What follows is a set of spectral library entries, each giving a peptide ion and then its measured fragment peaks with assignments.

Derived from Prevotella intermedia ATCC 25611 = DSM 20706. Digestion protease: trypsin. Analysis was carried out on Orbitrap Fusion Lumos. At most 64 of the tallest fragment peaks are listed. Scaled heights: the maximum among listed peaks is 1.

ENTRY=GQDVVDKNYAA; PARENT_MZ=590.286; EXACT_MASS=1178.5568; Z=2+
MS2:
- 84.08; 0.27 [immonium K-NH3]
- 86.10; 0.51
- 110.07; 0.34
- 120.08; 0.11
- 129.07; 0.13
- 129.10; 1.00
- 130.09; 0.29
- 136.08; 0.84 [immonium Y]
- 141.07; 0.10
- 147.11; 0.49
- 155.12; 0.10
- 161.09; 0.21 [y2]
- 169.06; 0.46 [b2-NH3]
- 175.12; 0.32
- 186.09; 0.69 [b2]
- 187.11; 0.17
- 193.10; 0.40
- 197.13; 0.14
- 204.13; 0.14
- 215.10; 0.18
- 221.09; 0.32
- 221.13; 0.16
- 226.12; 0.16
- 244.13; 0.24
- 246.13; 0.17
- 251.15; 0.11
- 262.15; 0.42
- 278.11; 0.12
- 284.09; 0.27 [b3-NH3]
- 301.11; 0.74 [b3]
- 303.15; 0.16
- 334.18; 0.16
- 355.16; 0.15
- 372.19; 0.15 [a4]
- 400.18; 0.14 [b4]
- 457.24; 0.10 [internal VDKN]
- 479.28; 0.14
- 487.73; 0.13
- 496.25; 0.12
- 529.33; 0.62
- 537.28; 0.11
- 537.78; 0.11
- 544.79; 0.11
- 545.29; 0.18
- 580.79; 0.27
- 581.29; 0.33
- 620.30; 0.12
- 634.32; 0.12
- 671.34; 0.12
- 681.32; 0.23 [y6]
- 685.41; 0.12
- 772.43; 0.20
- 773.43; 0.33
- 780.39; 0.24 [y7]
- 821.38; 0.16
- 834.40; 0.11
- 838.41; 0.13 [b8-H2O]
- 843.47; 0.20
- 844.47; 0.66
- 856.42; 0.21 [b8]
- 859.43; 0.17
- 957.55; 0.16
- 974.51; 0.15
- 1023.48; 0.11
$$$$
Est. probability: 99%